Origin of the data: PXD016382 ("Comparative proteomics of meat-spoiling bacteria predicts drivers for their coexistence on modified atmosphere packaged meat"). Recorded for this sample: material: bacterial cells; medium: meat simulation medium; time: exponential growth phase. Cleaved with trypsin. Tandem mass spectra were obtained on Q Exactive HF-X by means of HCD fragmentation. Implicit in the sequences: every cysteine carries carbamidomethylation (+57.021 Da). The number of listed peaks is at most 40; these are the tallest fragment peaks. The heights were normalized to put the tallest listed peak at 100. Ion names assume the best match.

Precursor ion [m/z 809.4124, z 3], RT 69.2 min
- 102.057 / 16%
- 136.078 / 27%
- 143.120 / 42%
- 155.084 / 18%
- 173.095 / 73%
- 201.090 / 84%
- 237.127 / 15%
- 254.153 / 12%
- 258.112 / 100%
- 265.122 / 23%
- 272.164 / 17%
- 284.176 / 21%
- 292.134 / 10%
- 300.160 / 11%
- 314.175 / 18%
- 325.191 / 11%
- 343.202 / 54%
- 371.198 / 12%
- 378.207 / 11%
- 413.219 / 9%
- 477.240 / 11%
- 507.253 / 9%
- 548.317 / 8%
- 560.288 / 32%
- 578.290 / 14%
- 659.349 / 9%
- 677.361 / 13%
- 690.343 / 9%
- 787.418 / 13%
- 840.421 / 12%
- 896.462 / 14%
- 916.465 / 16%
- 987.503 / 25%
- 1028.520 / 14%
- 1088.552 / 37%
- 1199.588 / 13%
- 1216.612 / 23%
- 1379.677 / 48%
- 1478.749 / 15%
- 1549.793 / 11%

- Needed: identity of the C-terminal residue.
  K, that is, lysine.

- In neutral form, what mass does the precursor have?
  The expression (m/z − 1.00728) × 3 evaluates to 2425.215 Da.

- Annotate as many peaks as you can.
  imm E (102.057) | imm Y (136.078) | a2 (173.095) | b2 (201.090) | TY-CO internal (237.127) | GIT-H2O internal (254.153) | b3 (258.112) | TY internal (265.122) | GIT internal (272.164) | y2 (284.176) | YQ internal (292.134) | EGI internal (300.160) | LEA internal (314.175) | a4 (343.202) | b4 (371.198) | ITY internal (378.207) | y3 (413.219) | YLEA internal (477.240) | TYLE internal (507.253) | y4 (560.288) | y11^2 (690.343) | y6 (787.418) | y15^2 (896.462) | y7 (916.465) | y8 (987.503) | y17^2 (1028.520) | y9 (1088.552) | y10-NH3 (1199.588) | y10 (1216.612) | y11 (1379.677) | y12 (1478.749) | y13 (1549.793)

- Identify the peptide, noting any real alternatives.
  AEGITYLEAVYQTAENIFEHK
Chance of being right: 0.99

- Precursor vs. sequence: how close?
  theoretical_mz=809.4007; error=+14.5 ppm.

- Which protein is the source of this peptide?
  Class I SAM-dependent methyltransferase (BTBSAS_10280, A0A1D2LXR1, Brochothrix thermosphacta), residues 24 to 44.